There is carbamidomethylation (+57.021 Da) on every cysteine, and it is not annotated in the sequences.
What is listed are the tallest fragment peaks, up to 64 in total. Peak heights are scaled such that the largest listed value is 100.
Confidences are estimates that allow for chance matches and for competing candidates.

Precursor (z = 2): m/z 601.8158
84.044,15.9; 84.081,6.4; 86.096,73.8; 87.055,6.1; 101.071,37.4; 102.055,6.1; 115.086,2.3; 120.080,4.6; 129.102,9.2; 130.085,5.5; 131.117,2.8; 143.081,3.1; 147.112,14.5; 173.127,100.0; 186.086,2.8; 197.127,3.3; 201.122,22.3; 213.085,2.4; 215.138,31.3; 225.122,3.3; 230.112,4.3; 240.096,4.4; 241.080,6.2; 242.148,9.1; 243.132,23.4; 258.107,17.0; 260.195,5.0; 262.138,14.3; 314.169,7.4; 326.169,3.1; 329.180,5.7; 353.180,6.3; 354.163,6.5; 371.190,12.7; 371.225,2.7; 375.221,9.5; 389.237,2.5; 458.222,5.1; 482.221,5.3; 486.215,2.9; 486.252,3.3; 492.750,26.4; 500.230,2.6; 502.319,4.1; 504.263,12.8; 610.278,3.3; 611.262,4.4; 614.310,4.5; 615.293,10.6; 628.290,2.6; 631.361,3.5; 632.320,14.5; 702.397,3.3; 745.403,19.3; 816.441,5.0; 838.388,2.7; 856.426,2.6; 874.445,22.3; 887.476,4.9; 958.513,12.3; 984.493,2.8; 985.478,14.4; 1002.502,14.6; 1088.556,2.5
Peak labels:
- y1, 147.112
- y2, 262.138
- y3, 375.221
- y4, 504.263
- y5, 632.320
- y6, 745.403
- y7, 874.445
- y8, 1002.502
- b2, 201.122
- b3, 329.180
- b4, 458.222
- y1-18, 129.102
- y1-17, 130.085
- y4-18, 486.252
- y5-18, 614.310
- y5-17, 615.293
- y8-18, 984.493
- y8-17, 985.478
- y8-18^2+, 492.750
- a2, 173.127
- internal-QE-28, 230.112
- internal-QE-18, 240.096
- internal-LQ, 242.148
- internal-QE, 258.107
- internal-LQE-18, 353.180
- internal-LQE, 371.190
- internal-QELD, 486.215
- internal-EIQE, 500.230
- E-18 immonium, 84.044
- K-17 immonium, 84.081
- L/I immonium, 86.096
- Q immonium, 101.071
- E immonium, 102.055
Proposed peptides:
  SLQEIQELDK	high
Modified residues: none; Elemental formula: C51H87N13O20; Bonds covered: 8 of 9; Measured neutral mass: 1201.617 Da
Probable co-eluting peptide: LEAANAELELK, charge 2, m/z 600.83; its peaks: b2 243.132, y2 260.195, b3 314.169, y3 389.237, y4 502.319, y5 631.361, y6 702.397, y7 816.441, y8 887.476, y9 958.513

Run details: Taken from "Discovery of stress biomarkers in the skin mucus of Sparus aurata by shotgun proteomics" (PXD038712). The sample derives from Sparus aurata. The sample: material: skin mucus; treatment: repeated net-handling. Protease: trypsin. Acquired on Q Exactive.